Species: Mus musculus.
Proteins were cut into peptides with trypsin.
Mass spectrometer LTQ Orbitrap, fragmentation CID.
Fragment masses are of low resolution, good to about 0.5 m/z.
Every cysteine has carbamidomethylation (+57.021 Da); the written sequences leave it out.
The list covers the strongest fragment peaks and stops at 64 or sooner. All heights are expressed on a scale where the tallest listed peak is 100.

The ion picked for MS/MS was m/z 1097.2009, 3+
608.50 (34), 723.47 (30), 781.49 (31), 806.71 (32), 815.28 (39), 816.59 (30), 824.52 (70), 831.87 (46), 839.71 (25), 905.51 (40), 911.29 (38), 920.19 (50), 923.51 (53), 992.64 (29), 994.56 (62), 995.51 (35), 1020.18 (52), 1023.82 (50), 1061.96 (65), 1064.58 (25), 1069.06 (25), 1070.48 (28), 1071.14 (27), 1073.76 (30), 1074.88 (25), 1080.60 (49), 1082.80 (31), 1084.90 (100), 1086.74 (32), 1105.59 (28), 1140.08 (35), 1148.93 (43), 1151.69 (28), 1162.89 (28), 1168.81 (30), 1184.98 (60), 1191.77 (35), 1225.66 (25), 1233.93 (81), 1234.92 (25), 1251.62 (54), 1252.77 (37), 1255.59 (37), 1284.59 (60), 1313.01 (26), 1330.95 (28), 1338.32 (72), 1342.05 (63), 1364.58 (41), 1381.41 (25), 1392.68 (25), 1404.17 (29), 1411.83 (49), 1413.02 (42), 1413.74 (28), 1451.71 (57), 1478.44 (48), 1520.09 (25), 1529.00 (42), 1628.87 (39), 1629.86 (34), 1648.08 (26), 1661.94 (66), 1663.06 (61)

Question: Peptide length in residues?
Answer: 30 amino acid residues.

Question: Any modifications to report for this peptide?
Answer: No, none to report.

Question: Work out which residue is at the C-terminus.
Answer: K, that is, lysine.

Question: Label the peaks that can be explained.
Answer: [(608.50, "y6"), (723.47, "y7"), (824.52, "y8"), (923.51, "y9"), (994.56, "y10"), (1251.62, "y12"), (1451.71, "y14"), (1661.94, "y16"), (831.87, "y16²⁺"), (1070.48, "y20²⁺"), (1255.59, "y23²⁺"), (1313.01, "y24²⁺"), (992.64, "y27³⁺"), (781.49, "b7"), (1151.69, "b10"), (1628.87, "b14"), (920.19, "b16²⁺"), (1020.18, "b18²⁺"), (1084.90, "b19²⁺"), (1148.93, "b20²⁺"), (1233.93, "b22²⁺"), (1284.59, "b23²⁺"), (1342.05, "b24²⁺"), (1478.44, "b27²⁺"), (1529.00, "b28²⁺"), (1105.59, "y11-NH3"), (1404.17, "b26-H2O²⁺ or b26-NH3²⁺"), (995.51, "y10 M+1"), (1252.77, "y12 M+1"), (1629.86, "b14 M+1"), (1663.06, "y16 M+1")]

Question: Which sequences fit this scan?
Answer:
- GQEHTIDELKQDSFPISLEQAVTDAAMTSK, 0.99

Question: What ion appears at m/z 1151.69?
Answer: m/z 1151.69 represents b10, namely the first 10 residues (GQEHTIDELK), charge 1+.